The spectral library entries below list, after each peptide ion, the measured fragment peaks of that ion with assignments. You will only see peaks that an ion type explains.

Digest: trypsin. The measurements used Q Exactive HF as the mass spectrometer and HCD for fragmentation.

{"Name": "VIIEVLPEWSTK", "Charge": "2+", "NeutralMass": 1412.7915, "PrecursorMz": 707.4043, "mz": [102.055, 129.102, 130.086, 147.112, 159.091, 183.148, 185.164, 199.107, 199.179, 201.122, 211.143, 213.159, 215.138, 227.101, 227.174, 229.117, 243.133, 248.159, 326.242, 335.190, 340.185, 342.200, 356.215, 374.186, 413.179, 427.289, 455.284, 500.211, 521.269, 554.352, 601.259, 650.309, 729.353, 747.363, 860.446, 959.514, 1070.552, 1088.557, 1201.641], "ab": [2, 15, 7, 7, 6, 5, 94, 2, 9, 6, 4, 59, 18, 12, 4, 5, 39, 4, 10, 11, 3, 28, 7, 3, 10, 5, 22, 6, 24, 7, 3, 3, 8, 100, 35, 29, 5, 29, 26], "assignment": ["Imm-E", "y1-H2O+", "y1-NH3+", "y1+", "Imm-W", "int LP-CO", "a2+", "int PE-CO", "int II-CO", "int EV-CO", "int LP", "b2+", "int IE-CO", "int PE", "int II", "int EV", "int IE", "y2+", "b3+", "y3+", "int LPE", "int IEV", "int IIE", "y6++", "int PEW", "a4+", "b4+", "int PEWS", "y4+", "b5+", "int PEWST", "y5+", "y6-H2O+", "y6+", "y7+", "y8+", "y9-H2O+", "y9+", "y10+"]}
Estimated probability: 99%